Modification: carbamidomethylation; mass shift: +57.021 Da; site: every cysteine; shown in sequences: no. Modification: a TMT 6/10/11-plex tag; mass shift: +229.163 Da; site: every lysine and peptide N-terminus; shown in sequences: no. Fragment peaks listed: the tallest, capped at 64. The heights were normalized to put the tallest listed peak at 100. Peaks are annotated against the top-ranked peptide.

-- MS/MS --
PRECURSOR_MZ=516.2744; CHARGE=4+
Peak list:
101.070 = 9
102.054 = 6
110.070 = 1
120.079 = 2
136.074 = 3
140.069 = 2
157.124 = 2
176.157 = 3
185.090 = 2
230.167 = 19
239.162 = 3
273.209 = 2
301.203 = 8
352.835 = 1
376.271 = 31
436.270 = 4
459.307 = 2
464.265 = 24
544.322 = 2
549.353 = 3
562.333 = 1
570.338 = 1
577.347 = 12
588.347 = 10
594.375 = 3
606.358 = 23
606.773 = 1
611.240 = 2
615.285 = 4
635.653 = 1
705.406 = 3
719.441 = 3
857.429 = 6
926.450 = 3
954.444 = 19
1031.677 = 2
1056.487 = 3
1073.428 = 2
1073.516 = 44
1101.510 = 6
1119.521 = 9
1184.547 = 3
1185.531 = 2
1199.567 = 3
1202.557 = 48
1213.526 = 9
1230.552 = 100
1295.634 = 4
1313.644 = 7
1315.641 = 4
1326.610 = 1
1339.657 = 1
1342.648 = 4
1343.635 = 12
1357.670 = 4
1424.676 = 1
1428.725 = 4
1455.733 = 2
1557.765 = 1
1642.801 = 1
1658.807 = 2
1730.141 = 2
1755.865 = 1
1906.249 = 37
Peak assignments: none
Rank 1: no peptide assigned
Measured neutral mass: 2061.068 Da

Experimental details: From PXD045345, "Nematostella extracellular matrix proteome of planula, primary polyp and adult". The sample analysed here came from Nematostella vectensis. Sample conditions: material: decellularized mesoglea (extracellular matrix). Proteolytic enzyme: trypsin. The peptides were measured on Q Exactive.